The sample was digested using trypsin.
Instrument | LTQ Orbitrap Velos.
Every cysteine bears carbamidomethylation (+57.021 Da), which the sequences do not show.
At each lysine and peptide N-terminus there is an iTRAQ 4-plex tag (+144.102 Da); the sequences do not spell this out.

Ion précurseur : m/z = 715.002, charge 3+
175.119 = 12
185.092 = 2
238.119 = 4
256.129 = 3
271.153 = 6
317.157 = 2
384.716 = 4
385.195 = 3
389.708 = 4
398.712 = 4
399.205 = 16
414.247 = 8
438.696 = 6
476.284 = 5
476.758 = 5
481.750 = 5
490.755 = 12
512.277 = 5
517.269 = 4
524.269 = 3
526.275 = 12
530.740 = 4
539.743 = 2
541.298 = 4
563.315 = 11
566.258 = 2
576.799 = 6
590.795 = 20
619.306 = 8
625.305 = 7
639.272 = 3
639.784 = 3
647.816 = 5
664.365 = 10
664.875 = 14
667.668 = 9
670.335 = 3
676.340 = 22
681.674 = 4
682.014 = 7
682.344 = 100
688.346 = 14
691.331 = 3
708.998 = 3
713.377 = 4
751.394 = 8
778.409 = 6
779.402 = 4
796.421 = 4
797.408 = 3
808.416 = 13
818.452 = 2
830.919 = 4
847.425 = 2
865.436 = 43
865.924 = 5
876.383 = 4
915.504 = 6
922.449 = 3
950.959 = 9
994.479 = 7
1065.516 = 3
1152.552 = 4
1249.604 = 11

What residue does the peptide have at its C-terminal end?
Arginine, symbol R.

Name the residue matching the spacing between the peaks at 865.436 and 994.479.
The observed gap, 129.043, agrees with the residue mass of glutamate (E), 129.043.

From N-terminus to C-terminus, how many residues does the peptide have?
20 residues.

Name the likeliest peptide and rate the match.
GNS(ph)RPGTPSAEGGSTSSTLR
P(correct): 0.90
Competing matches: GNSRPGT(ph)PSAEGGSTSSTLR (prob. 0.05)

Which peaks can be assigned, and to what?
175.119 [y1+], 185.092 [int PS], 238.119 [int PGT-H2O], 256.129 [int PGT], 271.153 [b4-H3PO4++], 385.195 [b3-H3PO4+], 398.712 [b7-H3PO4++], 438.696 [b7-H2O++], 476.284 [y4+], 490.755 [b9-H3PO4++], 526.275 [b10-H3PO4++], 530.740 [b9-H2O++], 539.743 [b9++], 541.298 [b4-H3PO4+], 563.315 [y5+], 566.258 [b10-H2O++], 590.795 [b11-H3PO4++], 619.306 [b12-H3PO4++], 625.305 [y13++], 639.272 [b4+], 639.784 [b11++], 647.816 [b13-H3PO4++], 664.365 [y6+], 682.344 [precursor-H3PO4+++], 691.331 [b14-H3PO4++], 708.998 [precursor-H2O+++], 751.394 [y7+], 796.421 [b7-H3PO4+], 808.416 [y8+], 830.919 [y17++], 847.425 [y9-H2O+], 865.436 [y9+], 876.383 [b7-H2O+], 922.449 [y19-H3PO4++], 994.479 [y10+], 1065.516 [y11+], 1152.552 [y12+], 1249.604 [y13+]